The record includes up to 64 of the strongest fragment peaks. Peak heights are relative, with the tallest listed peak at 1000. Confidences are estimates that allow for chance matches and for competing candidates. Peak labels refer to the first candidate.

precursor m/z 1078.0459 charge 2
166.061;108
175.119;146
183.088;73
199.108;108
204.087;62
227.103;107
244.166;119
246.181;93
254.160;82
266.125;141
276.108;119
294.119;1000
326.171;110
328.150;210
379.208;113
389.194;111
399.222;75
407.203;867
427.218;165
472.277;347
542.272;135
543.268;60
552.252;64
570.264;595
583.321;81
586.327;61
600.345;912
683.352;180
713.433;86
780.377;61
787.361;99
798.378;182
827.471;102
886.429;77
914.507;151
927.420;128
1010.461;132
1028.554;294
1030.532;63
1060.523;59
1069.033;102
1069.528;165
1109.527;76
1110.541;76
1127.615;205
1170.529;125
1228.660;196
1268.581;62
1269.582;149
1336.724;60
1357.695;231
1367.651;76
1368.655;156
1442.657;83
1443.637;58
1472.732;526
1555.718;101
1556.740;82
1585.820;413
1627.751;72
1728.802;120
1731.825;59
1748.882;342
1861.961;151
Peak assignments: y1+ (175.119), y5+ (600.345), y6+ (713.433), y7+ (827.471), y8+ (914.507), y9+ (1028.554), y10+ (1127.615), y11+ (1228.660), y12+ (1357.695), y13+ (1472.732), y14+ (1585.820), y15+ (1748.882), y16+ (1861.961), b1+ (166.061), b2+ (294.119), b3+ (407.203), b4+ (570.264), b5+ (683.352), b6+ (798.378), b7+ (927.420), b12+ (1442.657), b13+ (1555.718), y5-NH3+ (583.321), b2-H2O+ (276.108), b3-H2O+ (389.194), b4-H2O+ (552.252), b6-H2O+ (780.377), b8-H2O+ (1010.461), b9-H2O+ (1109.527), a2+ (266.125), a3+ (379.208), a4+ (542.272), precursor-H2O++ (1069.033), precursor-NH3++ (1069.528), internal PT (199.108)
Shortlist:
* (+27.99)-HQLYIDETVNSNIPTNLR, 90%
Mods: formylation on the N-terminus; Explained intensity: 74%; Source protein: Fibrinogen beta chain (FGB, P02675)

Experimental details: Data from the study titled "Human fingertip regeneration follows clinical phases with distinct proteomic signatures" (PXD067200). The sample derives from Homo sapiens. Human fingertip amputations were treated with a silicone finger cap with a reservoir from which wound fluid was collected at regular intervals during regeneration. Wound fluid proteomes were profiled by gel-based LC-MS/MS to characterize four clinically defined regeneration phases (coagulation, hypergranulation, proliferation, epithelialization). Each wound fluid sample was separated on a gel and cut into several regions that were measured separately. Recorded for this sample: material: wound fluid; clinical group: fingertip amputation wound; treatment: silicone finger cap. The protease here was trypsin. Measured on Q Exactive HF.